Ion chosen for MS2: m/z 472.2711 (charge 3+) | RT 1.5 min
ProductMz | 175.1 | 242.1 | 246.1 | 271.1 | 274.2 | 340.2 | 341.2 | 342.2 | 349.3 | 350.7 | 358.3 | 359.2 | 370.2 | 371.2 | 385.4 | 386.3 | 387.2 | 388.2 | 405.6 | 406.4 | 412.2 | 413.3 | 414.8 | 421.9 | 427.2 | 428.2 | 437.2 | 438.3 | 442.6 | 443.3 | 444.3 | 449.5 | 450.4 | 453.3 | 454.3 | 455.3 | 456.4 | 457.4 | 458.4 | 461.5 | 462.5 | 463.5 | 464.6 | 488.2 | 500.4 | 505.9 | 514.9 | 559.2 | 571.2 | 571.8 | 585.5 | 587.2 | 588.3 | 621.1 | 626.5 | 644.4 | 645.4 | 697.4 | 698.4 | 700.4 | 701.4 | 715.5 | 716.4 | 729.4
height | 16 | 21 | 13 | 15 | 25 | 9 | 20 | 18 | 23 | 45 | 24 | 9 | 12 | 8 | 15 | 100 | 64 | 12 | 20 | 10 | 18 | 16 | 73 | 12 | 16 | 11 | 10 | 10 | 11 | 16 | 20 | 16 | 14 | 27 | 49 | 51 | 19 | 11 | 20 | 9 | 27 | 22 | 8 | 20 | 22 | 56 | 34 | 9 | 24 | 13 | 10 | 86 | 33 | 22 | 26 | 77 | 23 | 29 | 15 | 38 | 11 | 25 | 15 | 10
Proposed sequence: (+26.02)-FGGEAVLAGSIIVR
Estimated probability: 75%
Lower-ranked matches: none close
Neutral mass: 1413.791 Da
Interpreted peaks:
* 175.1 = y1
* 274.2 = y2
* 350.7 = b7^2
* 358.3 = y7^2
* 370.2 = y3-17
* 386.3 = b8^2
* 387.2 = y3
* 388.2 = y3 M+1
* 414.8 = y8^2 or b9^2
* 458.4 = b10^2
* 488.2 = b5
* 500.4 = y4
* 505.9 = b11-18^2
* 514.9 = b11^2
* 587.2 = b6
* 588.3 = b6 M+1
* 644.4 = y6
* 645.4 = y6 M+1
* 700.4 = b7
* 701.4 = b7 M+1
* 715.5 = y7
* 716.4 = y7 M+1

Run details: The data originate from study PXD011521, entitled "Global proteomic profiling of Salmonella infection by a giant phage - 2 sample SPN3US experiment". Proteins were cut into peptides with trypsin. Tandem mass spectra were obtained on LTQ Orbitrap Velos. The fragment scans are low resolution (about ±0.5 m/z).